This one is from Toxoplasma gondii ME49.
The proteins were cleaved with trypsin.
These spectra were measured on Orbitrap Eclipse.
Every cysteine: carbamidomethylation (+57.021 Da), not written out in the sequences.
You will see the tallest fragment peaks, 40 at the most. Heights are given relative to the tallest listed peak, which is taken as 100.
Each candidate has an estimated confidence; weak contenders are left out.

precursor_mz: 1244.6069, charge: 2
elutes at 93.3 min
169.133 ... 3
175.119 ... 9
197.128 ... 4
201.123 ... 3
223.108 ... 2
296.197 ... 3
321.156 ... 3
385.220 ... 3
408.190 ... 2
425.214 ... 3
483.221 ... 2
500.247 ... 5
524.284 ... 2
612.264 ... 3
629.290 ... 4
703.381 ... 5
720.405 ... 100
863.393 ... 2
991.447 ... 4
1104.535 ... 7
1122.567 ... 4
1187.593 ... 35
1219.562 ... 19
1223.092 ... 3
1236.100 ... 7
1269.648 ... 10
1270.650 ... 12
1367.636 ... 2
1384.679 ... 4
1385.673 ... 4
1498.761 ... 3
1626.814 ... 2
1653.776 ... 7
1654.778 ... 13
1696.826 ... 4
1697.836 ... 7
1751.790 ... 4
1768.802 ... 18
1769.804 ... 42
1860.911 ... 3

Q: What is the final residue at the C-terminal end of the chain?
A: R, that is, arginine.

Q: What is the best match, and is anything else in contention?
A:
* DLRDEYAQIDFTVSDPVVSYR: 99%

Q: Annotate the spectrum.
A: 169.13 = internal PV-CO | 175.12 = y1 | 197.13 = internal PV | 201.12 = a2 | 296.20 = internal PVV | 321.16 = y2-NH3 | 385.22 = b3 | 408.19 = y3-NH3 | 425.21 = y3 | 483.22 = b4-NH3 | 500.25 = b4 | 524.28 = y4 | 612.26 = b5-NH3 | 629.29 = b5 | 703.38 = y6-NH3 | 720.41 = y6 | 863.39 = b7 | 991.45 = b8 | 1104.54 = b9 | 1219.56 = b10 | 1236.10 = parent-NH3^2+ | 1269.65 = y11 | 1270.65 = y11 isotope | 1384.68 = y12 | 1385.67 = y12 isotope | 1653.78 = b14 | 1654.78 = b14 isotope | 1751.79 = b15-NH3 | 1768.80 = b15

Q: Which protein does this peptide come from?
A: Translation elongation factor 2 family protein, putative (TGME49_205470, S8F5K7), residues 654 to 674.

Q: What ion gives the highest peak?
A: That peak, m/z 720.405, is y6: the last 6 residues (PVVSYR), charge 1+.

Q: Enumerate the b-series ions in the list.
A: b3, b4, b5, b7, b8, b9, b10, b14 and b15.